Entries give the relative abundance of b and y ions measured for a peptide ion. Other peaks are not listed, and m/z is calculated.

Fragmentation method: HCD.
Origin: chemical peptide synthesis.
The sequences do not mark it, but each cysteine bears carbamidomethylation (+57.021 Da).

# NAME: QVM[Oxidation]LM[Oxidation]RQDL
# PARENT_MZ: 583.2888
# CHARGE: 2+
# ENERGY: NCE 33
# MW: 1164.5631
- 132.10 2142 <y1>
- 228.13 3215 <b2>
- 247.13 1608 <y2>
- 266.15 536 <y4++>
- 375.17 1608 <b3>
- 396.20 893 <b6++>
- 517.74 2142 <b8++>
- 531.29 7500 <y4>
- 678.32 7500 <y5>
- 791.41 10000 <y6>
- 938.44 7144 <y7>
- 1037.51 893 <y8>

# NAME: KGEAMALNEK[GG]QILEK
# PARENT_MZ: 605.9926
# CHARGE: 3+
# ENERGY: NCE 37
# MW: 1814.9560
- 147.11 6099 <y1>
- 186.12 800 <b2>
- 276.16 4600 <y2>
- 315.17 1700 <b3>
- 386.20 2900 <b4>
- 389.24 5298 <y3>
- 501.28 300 <y7++>
- 502.32 4099 <y4>
- 517.24 4399 <b5>
- 588.28 10000 <b6>
- 593.80 400 <b10++>
- 630.38 3301 <y5>
- 701.37 5298 <b7>
- 815.41 1700 <b8>
- 872.52 2700 <y6>
- 944.45 1801 <b9>
- 1001.56 1700 <y7>
- 1115.61 1400 <y8>

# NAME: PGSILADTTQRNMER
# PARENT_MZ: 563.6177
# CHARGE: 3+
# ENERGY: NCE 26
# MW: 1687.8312
- 155.08 2258 <b2>
- 175.12 968 <y1>
- 242.11 1613 <b3>
- 355.20 1290 <b4>
- 468.28 968 <b5>
- 518.25 3547 <y8++>
- 575.77 1613 <y9++>
- 611.29 5483 <y10++>
- 654.35 645 <b7>
- 667.83 8711 <y11++>
- 724.37 1936 <y12++>
- 767.89 5806 <y13++>
- 796.40 10000 <y14++>

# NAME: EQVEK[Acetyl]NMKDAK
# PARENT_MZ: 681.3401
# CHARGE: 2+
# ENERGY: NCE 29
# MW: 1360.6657
- 147.11 3000 <y1>
- 218.15 10000 <y2>
- 258.11 7500 <b2>
- 333.18 3000 <y3>
- 357.18 1400 <b3>
- 438.73 700 <y7++>
- 461.27 1801 <y4>
- 486.22 600 <b4>
- 503.26 1400 <y8++>
- 552.79 5400 <y9++>
- 572.77 100 <b9++>
- 592.31 1600 <y5>
- 616.82 1200 <y10++>
- 656.33 600 <b5>
- 706.36 4900 <y6>
- 770.37 600 <b6>
- 876.46 5098 <y7>
- 901.41 500 <b7>
- 1005.50 8701 <y8>
- 1029.50 200 <b8>
- 1104.57 9102 <y9>
- 1144.53 4600 <b9>
- 1215.57 1300 <b10>

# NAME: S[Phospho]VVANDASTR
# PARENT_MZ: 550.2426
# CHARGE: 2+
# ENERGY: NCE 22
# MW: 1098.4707
- 175.12 200 <y1>
- 267.07 1400 <b2>
- 276.17 300 <y2>
- 363.20 900 <y3>
- 366.14 3999 <b3>
- 367.68 200 <y7++>
- 417.21 3601 <y8++>
- 434.24 900 <y4>
- 437.18 700 <b4>
- 549.26 1500 <y5>
- 663.31 4399 <y6>
- 666.25 100 <b6>
- 734.34 10000 <y7>
- 833.41 3701 <y8>

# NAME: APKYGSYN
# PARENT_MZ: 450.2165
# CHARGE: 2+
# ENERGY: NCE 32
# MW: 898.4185
- 133.06 10000 <y1>
- 169.10 800 <b2>
- 296.12 800 <y2>
- 297.19 700 <b3>
- 414.70 2000 <y7++>
- 460.26 600 <b4>
- 604.31 1600 <b6>
- 731.34 2200 <y6>
- 767.37 1400 <b7>
- 828.39 1700 <y7>

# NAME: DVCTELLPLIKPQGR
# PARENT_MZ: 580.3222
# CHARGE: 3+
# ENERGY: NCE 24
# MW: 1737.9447
- 215.10 2200 <b2>
- 375.13 1500 <b3>
- 454.79 2700 <y8++>
- 457.25 700 <y4>
- 476.18 100 <b4>
- 511.33 1500 <y9++>
- 567.87 2600 <y10++>
- 585.35 300 <y5>
- 605.22 300 <b5>
- 632.39 3701 <y11++>
- 682.92 7900 <y12++>
- 698.43 200 <y6>
- 718.31 200 <b6>
- 754.41 400 <b13++>
- 762.93 10000 <y13++>
- 908.57 2000 <y8>
- 1021.65 100 <y9>

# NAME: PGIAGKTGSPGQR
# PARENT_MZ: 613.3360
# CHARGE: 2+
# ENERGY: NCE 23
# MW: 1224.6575
- 155.08 1100 <b2>
- 175.12 1100 <y1>
- 268.17 2900 <b3>
- 339.20 4600 <b4>
- 396.22 1100 <b5>
- 457.25 3799 <y4>
- 479.76 3101 <y10++>
- 524.32 9302 <b6>
- 536.30 1200 <y11++>
- 544.28 1500 <y5>
- 564.81 1100 <y12++>
- 601.31 6602 <y6>
- 625.37 2700 <b7>
- 702.35 10000 <y7>
- 769.42 3301 <b9>
- 830.45 1200 <y8>
- 887.47 7202 <y9>
- 958.51 3999 <y10>

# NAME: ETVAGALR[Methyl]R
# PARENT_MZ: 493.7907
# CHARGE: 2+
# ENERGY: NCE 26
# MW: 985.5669
- 175.12 6099 <y1>
- 231.10 2900 <b2>
- 293.69 1300 <y5++>
- 329.21 1300 <y6++>
- 330.17 1600 <b3>
- 378.75 3601 <y7++>
- 401.20 500 <b4>
- 429.27 10000 <y8++>
- 458.32 400 <y3>
- 529.26 400 <b6>
- 529.36 400 <y4>
- 586.38 3000 <y5>
- 657.42 3501 <y6>
- 756.48 900 <y7>
- 812.46 5601 <b8>

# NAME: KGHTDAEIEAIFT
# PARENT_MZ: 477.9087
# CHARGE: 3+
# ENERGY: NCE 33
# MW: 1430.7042
- 120.07 10000 <y1>
- 267.13 6401 <y2>
- 270.13 800 <b5++>
- 305.65 700 <b6++>
- 323.18 500 <b3>
- 370.17 2700 <b7++>
- 424.23 200 <b4>
- 426.71 3401 <b8++>
- 491.24 8301 <b9++>
- 526.75 4800 <b10++>
- 539.26 500 <b5>
- 583.30 100 <b11++>
- 610.29 700 <b6>
- 739.34 3601 <b7>
- 852.42 1600 <b8>
- 981.46 1700 <b9>
- 1052.50 4500 <b10>
- 1165.58 600 <b11>